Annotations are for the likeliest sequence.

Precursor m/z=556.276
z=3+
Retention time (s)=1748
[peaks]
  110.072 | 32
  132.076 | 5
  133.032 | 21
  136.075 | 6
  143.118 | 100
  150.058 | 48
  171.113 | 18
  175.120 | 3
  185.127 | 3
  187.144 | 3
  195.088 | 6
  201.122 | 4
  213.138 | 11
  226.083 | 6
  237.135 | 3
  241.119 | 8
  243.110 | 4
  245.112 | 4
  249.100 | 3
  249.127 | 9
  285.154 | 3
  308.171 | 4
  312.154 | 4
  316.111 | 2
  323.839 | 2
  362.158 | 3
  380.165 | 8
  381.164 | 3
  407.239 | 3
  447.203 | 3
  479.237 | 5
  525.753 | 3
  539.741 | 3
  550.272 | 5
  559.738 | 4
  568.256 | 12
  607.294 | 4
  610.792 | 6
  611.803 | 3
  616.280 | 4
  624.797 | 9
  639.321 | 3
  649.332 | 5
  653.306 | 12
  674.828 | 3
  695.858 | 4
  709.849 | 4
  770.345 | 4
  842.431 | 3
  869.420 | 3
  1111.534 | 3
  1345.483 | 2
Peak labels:
150.058,y1+
249.127,y2+
171.113,b2+
285.154,b3+
550.272,b5+
1111.534,b10+
624.797,b11++
653.306,b12++
709.849,b13++
616.280,b11-NH3++
143.118,a2+
195.088,int. HG
237.135,int. HV
243.110,int. NQ
308.171,int. HGI
380.165,int. NQH
407.239,int. HGIV
479.237,int. NQHV
110.072,imm(H)
136.075,imm(Y)
Candidates: {"GINQHVQNGYHGIVM": "99%"}
Molecular formula: C72H111N23O21S; Explained intensity: 66%; Bond coverage: 8 of 14; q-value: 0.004; Protein's organism: Homo sapiens; Cleavage: one end was not made by the enzyme; Residues whose order the peaks leave open: G1-I2, Q4-H5, V6-Y10

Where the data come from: The sample was prepared from Homo sapiens. The digesting enzyme was trypsin. The mass spectrometer used was Q Exactive HF, with HCD as the fragmentation method.